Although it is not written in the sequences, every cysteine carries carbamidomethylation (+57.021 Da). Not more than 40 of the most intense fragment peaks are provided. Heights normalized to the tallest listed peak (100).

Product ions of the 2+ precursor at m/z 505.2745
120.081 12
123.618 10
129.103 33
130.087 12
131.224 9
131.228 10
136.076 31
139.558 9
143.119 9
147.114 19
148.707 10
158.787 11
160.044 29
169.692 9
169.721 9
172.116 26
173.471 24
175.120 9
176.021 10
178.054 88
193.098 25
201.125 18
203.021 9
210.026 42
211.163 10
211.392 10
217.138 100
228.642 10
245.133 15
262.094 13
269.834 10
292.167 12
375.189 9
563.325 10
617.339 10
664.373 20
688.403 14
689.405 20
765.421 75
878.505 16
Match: MLTTTAMIK (99%)
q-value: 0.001
Observed mass: 1008.534 Da
Termini: one end was not made by the enzyme
Peak annotations:
147.114	y1 +K
563.325	y5
664.373	y6 +T
765.421	y7 +T
878.505	y8 +L
245.133	b2 +ML
129.103	y1-H2O
130.087	y1-NH3
217.138	a2
375.189	internal TTTA

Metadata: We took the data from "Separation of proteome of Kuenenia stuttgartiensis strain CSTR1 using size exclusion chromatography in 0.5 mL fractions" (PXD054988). The sample material stems from Candidatus Kuenenia stuttgartensis. The sample: run type: fraction series; strain: CSTR1; material: cell extract; extract: size exclusion fraction F18 (0.5 mL); fraction: F18. The digest was prepared with trypsin. Instrument: Orbitrap Fusion (fragmentation by HCD).